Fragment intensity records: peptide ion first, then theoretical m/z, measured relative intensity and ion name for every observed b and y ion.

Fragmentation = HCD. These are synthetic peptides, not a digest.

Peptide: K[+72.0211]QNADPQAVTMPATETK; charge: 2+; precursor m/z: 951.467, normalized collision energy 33
<147.113, 45> <y1+>; <248.160, 76> <y2+>; <329.182, 454> <b2+>; <377.203, 46> <y3+>; <443.225, 202> <b3+>; <478.251, 89> <y4+>; <514.262, 156> <b4+>; <629.289, 227> <b5+>;
<646.341, 1000> <y6+>; <777.381, 154> <y7+>; <878.415, 298> <b16++>; <878.429, 298> <y8+>; <925.437, 56> <b8+>; <977.497, 147> <y9+>; <1024.506, 40> <b9+>; <1048.534, 111> <y10+>;
<1273.646, 664> <y12+>; <1388.673, 83> <y13+>

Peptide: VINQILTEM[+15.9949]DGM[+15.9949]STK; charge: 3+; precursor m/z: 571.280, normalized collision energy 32
<147.113, 1000> <y1+>; <213.160, 728> <b2+>; <248.160, 455> <y2+>; <327.203, 331> <b3+>; <327.642, 32> <y6++>; <335.193, 576> <y3+>; <455.261, 565> <b4+>; <482.228, 206> <y4+>;
<516.205, 75> <y9++>; <539.249, 240> <y5+>; <568.345, 356> <b5+>; <654.276, 502> <y6+>; <681.429, 82> <b6+>; <801.312, 208> <y7+>; <806.881, 66> <y14++>; <930.354, 132> <y8+>;
<1031.402, 174> <y9+>; <1144.486, 329> <y10+>; <1257.570, 36> <y11+>

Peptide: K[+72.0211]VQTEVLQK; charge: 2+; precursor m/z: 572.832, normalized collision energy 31
<147.113, 779> <y1+>; <244.166, 70> <y4++>; <275.171, 285> <y2+>; <300.192, 712> <b2+>; <388.255, 448> <y3+>; <423.240, 35> <y7++>; <428.250, 273> <b3+>; <487.324, 251> <y4+>;
<529.298, 75> <b4+>; <616.366, 86> <y5+>; <658.341, 114> <b5+>; <717.414, 638> <y6+>; <757.409, 128> <b6+>; <845.473, 1000> <y7+>; <870.493, 25> <b7+>; <944.541, 732> <y8+>

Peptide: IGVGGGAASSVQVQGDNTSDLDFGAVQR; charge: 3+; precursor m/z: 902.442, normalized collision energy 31
<171.113, 316> <b2+>; <175.119, 965> <y1+>; <270.181, 18> <b3+>; <303.178, 319> <y2+>; <327.203, 12> <b4+>; <384.224, 262> <b5+>; <402.246, 231> <y3+>; <441.246, 44> <b6+>;
<453.246, 38> <y8++>; <512.283, 238> <b7+>; <530.305, 565> <y5+>; <583.320, 160> <b8+>; <661.820, 268> <y12++>; <677.373, 472> <y6+>; <792.400, 312> <y7+>; <856.452, 146> <b11+>;
<861.408, 49> <y16++>; <905.484, 500> <y8+>; <984.511, 323> <b12+>; <1020.511, 734> <y9+>; <1062.004, 46> <y20++>; <1083.579, 88> <b13+>; <1107.543, 1000> <y10+>; <1161.552, 114> <y23++>;
<1208.591, 419> <y11+>; <1268.107, 24> <y26++>; <1268.659, 108> <b15+>; <1322.634, 245> <y12+>; <1494.682, 168> <y14+>

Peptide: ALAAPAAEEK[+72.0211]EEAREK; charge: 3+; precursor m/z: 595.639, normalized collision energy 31
<147.113, 692> <y1+>; <185.128, 338> <b2+>; <256.166, 158> <b3+>; <276.155, 1000> <y2+>; <327.203, 17> <b4+>; <424.255, 5> <b5+>; <432.257, 33> <y3+>; <481.251, 4> <y7++>;
<503.294, 15> <y4+>; <610.294, 5> <y9++>; <632.336, 8> <y5+>; <645.812, 99> <y10++>; <681.331, 4> <y11++>; <729.857, 527> <y12++>; <761.379, 36> <y6+>; <765.376, 206> <y13++>;
<800.894, 77> <y14++>; <857.436, 15> <y15++>; <961.495, 27> <y7+>; <1090.537, 47> <y8+>; <1219.580, 43> <y9+>; <1290.617, 27> <y10+>; <1361.654, 5> <y11+>; <1458.707, 8> <y12+>

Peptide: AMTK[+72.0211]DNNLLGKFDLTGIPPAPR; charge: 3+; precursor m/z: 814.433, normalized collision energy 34
<175.119, 161> <y1+>; <220.634, 26> <y4++>; <269.161, 142> <y5++>; <272.172, 71> <y2+>; <440.262, 158> <y4+>; <461.279, 64> <y9++>; <537.314, 1000> <y5+>; <650.398, 49> <y6+>;
<707.420, 323> <y7+>; <808.468, 304> <y8+>; <921.552, 104> <y9+>; <1036.579, 150> <y10+>; <1183.647, 105> <y11+>

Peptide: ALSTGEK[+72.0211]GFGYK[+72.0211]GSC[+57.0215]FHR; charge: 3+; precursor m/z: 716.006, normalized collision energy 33
<175.119, 749> <y1+>; <185.128, 1000> <b2+>; <272.160, 339> <b3+>; <312.178, 431> <y2+>; <382.169, 80> <y6++>; <459.246, 226> <y3+>; <592.269, 231> <y9++>; <694.314, 208> <y11++>;
<759.388, 99> <b7+>; <763.330, 478> <y6+>; <887.404, 139> <y14++>; <986.449, 59> <b17++>; <1183.531, 591> <y9+>; <1387.621, 386> <y11+>

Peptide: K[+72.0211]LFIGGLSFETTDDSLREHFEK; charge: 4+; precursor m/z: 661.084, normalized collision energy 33
<147.113, 169> <y1+>; <276.155, 155> <y2+>; <314.207, 271> <b2+>; <423.217, 193> <y6++>; <423.224, 193> <y3+>; <444.763, 92> <b8++>; <461.276, 390> <b3+>; <523.275, 130> <y8++>;
<560.283, 106> <y4+>; <574.360, 111> <b4+>; <580.788, 175> <y9++>; <631.381, 96> <b5+>; <638.302, 191> <y10++>; <688.403, 496> <b6+>; <688.826, 350> <y11++>; <689.325, 316> <y5+>;
<739.350, 1000> <y12++>; <801.487, 133> <b7+>; <803.871, 882> <y13++>; <845.426, 52> <y6+>; <877.405, 543> <y14++>; <888.519, 71> <b8+>; <920.921, 277> <y15++>; <958.510, 48> <y7+>;
<1034.484, 61> <y18++>; <1045.542, 111> <y8+>; <1160.569, 107> <y9+>; <1275.596, 71> <y10+>; <1376.644, 55> <y11+>

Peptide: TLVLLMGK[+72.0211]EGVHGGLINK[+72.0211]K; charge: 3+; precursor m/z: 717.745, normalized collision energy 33
<147.113, 309> <y1+>; <215.139, 1000> <b2+>; <314.207, 662> <b3+>; <347.229, 222> <y2+>; <427.292, 117> <b4+>; <461.272, 219> <y3+>; <574.356, 64> <y4+>; <712.399, 112> <y12++>;
<740.910, 543> <y13++>; <801.483, 302> <y7+>; <806.430, 589> <y14++>; <862.972, 487> <y15++>; <919.514, 261> <y16++>; <938.542, 298> <y8+>; <969.048, 120> <y17++>; <1094.632, 190> <y10+>;
<1223.674, 150> <y11+>; <1480.812, 114> <y13+>; <1611.852, 90> <y14+>

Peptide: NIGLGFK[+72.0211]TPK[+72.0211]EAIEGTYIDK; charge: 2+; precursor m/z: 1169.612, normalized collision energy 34
<147.113, 108> <y1+>; <228.134, 806> <b2+>; <262.140, 205> <y2+>; <285.156, 500> <b3+>; <375.224, 155> <y3+>; <398.240, 44> <b4+>; <455.261, 41> <b5+>; <538.287, 168> <y4+>;
<602.330, 89> <b6+>; <639.335, 77> <y5+>; <696.356, 428> <y6+>; <718.369, 100> <y12++>; <825.399, 237> <y7+>; <938.483, 177> <y8+>; <1009.520, 206> <y9+>; <1138.563, 170> <y10+>;
<1338.679, 124> <y11+>; <1435.731, 1000> <y12+>; <1536.779, 335> <y13+>; <1736.895, 122> <y14+>; <1940.985, 64> <y16+>